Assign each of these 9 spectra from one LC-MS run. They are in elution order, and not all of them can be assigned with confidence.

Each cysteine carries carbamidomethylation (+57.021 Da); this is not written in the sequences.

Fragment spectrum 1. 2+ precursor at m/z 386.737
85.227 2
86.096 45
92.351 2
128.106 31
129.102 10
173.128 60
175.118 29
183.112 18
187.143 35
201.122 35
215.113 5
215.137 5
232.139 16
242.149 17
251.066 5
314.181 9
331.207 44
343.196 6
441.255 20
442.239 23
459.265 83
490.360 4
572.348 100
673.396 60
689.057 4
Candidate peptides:
  VTIQVGR (secure)
Interpreted peaks: 86.096 imm. L/I, 173.128 a2, 175.118 y1, 183.112 b2-18, 187.143 int. TI-28, 201.122 b2, 215.113 y2-17, 215.137 int. TI, 232.139 y2, 242.149 int. IQ, 314.181 y3-17, 331.207 y3, 343.196 int. TIQ, 441.255 y4-18, 442.239 y4-17, 459.265 y4, 572.348 y5, 673.396 y6

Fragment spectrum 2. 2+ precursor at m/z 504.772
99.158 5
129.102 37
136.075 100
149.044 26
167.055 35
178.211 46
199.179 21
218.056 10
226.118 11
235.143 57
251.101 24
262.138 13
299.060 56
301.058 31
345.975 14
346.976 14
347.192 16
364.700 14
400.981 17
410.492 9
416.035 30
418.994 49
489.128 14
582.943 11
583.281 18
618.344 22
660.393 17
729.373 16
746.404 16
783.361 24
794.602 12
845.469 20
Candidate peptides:
  YGQVTLAEK (favoured)
Interpreted peaks: 129.102 y1-18, 136.075 imm. Y, 347.192 y3, 660.393 y6, 845.469 y8

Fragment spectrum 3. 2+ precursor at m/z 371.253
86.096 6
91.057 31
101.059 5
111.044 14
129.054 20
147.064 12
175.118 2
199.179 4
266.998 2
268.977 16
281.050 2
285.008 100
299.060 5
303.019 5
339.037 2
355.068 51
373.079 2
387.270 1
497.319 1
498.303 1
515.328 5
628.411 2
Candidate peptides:
  ILAGLVR (probable)
Interpreted peaks: 86.096 imm. L/I, 175.118 y1, 199.179 a2, 387.270 y3, 498.303 y5-17, 515.328 y5, 628.411 y6

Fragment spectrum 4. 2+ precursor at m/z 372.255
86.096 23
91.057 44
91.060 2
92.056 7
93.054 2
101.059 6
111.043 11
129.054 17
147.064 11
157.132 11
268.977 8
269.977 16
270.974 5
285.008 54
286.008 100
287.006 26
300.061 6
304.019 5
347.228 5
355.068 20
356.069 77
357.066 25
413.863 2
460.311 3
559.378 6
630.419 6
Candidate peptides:
  IAVLSLK (favoured)
Interpreted peaks: 86.096 imm. L/I, 157.132 a2, 347.228 y3, 460.311 y4, 559.378 y5, 630.419 y6

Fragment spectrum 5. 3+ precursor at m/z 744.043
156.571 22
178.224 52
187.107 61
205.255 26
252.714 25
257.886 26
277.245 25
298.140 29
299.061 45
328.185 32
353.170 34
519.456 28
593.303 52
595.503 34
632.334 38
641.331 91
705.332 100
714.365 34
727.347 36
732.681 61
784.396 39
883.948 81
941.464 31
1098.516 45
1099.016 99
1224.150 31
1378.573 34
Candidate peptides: none found

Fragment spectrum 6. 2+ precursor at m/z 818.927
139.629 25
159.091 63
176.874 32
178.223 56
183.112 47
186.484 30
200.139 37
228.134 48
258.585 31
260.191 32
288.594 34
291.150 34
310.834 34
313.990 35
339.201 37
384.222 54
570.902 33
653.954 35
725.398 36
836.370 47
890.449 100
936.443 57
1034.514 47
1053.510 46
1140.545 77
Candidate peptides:
  GLAAALSYGAAGVAMGTR (uncertain)
Interpreted peaks: 228.134 int. AGV, 384.222 b5, 890.449 y10, 1053.510 y11, 1140.545 y12

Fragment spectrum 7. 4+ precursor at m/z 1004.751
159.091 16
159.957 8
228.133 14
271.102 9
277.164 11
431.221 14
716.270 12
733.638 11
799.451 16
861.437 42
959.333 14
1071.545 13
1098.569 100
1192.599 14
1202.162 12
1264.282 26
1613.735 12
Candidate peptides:
  VQSAESDRVVSGFANSWPSELGDRPALWIPSSSIGSAR (uncertain)
Interpreted peaks: 159.091 imm. W, 228.133 b2, 431.221 y9(2+), 861.437 y9, 1071.545 b10, 1098.569 y21(2+)

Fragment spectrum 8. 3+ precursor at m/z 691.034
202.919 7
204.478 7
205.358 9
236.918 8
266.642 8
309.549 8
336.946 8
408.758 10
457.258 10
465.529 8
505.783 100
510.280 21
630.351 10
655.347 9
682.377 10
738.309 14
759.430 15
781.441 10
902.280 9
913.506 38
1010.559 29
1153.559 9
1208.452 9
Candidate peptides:
  LRSQTWAAFPGPHGKVYR (uncertain)
Interpreted peaks: 457.258 y8(2+), 505.783 y9(2+), 759.430 y6, 913.506 y8, 1010.559 y9

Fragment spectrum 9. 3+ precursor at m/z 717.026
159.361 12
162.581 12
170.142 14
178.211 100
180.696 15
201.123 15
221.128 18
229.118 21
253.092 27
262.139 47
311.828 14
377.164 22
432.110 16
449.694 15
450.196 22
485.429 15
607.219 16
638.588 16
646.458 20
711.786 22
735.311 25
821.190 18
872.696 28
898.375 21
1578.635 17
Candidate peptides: unassigned

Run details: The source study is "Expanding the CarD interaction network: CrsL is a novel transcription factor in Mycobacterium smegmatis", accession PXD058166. The specimen is from Mycolicibacterium smegmatis. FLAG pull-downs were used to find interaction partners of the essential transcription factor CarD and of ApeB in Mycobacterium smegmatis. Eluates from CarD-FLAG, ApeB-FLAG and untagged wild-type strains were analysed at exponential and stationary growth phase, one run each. Proteolysis was carried out with trypsin. Instrument: Orbitrap Fusion Lumos, HCD.